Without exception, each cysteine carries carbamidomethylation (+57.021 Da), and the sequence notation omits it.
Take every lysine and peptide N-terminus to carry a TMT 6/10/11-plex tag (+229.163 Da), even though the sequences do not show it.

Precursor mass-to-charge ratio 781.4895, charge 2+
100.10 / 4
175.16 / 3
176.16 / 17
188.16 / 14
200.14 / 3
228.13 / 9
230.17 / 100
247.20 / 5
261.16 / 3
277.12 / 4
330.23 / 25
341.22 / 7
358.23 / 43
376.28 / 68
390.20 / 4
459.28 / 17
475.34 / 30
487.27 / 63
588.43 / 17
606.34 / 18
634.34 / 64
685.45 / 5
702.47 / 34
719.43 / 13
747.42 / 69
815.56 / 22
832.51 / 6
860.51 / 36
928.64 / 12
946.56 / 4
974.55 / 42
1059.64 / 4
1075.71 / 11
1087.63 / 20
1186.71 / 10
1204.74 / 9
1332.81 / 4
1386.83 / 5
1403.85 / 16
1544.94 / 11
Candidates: {"QEFLINLVK": "99%"}
Modified residues: only the fixed ones
Molecular formula: C68[13C]8H126N14[15N]2O18
Calculated monoisotopic mass: 1560.9645 Da
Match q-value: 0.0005
Neutral mass: 1560.964 Da
Stretches of unproven order: none
Peaks accounted for: 376.28 y1 | 475.34 y2 | 588.43 y3 | 702.47 y4 | 815.56 y5 | 928.64 y6 | 1075.71 y7 | 1204.74 y8 | 358.23 b1 | 487.27 b2 | 634.34 b3 | 747.42 b4 | 860.51 b5 | 974.55 b6 | 1087.63 b7 | 1186.71 b8 | 685.45 y4-NH3 | 330.23 a1 | 459.28 a2 | 606.34 a3 | 719.43 a4 | 832.51 a5 | 946.56 a6 | 1059.64 a7 | 200.14 int(IN-CO) | 228.13 int(IN) | 261.16 int(FL) | 277.12 int(EF) | 341.22 int(LIN) | 390.20 int(EFL) | 230.17 whole tag

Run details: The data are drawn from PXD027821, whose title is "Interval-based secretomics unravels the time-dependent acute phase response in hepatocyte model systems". This sample is of Homo sapiens origin. Recorded for this sample: material: secretome (cell culture supernatant). Digestion was done with trypsin. For these measurements the instrument was Q Exactive.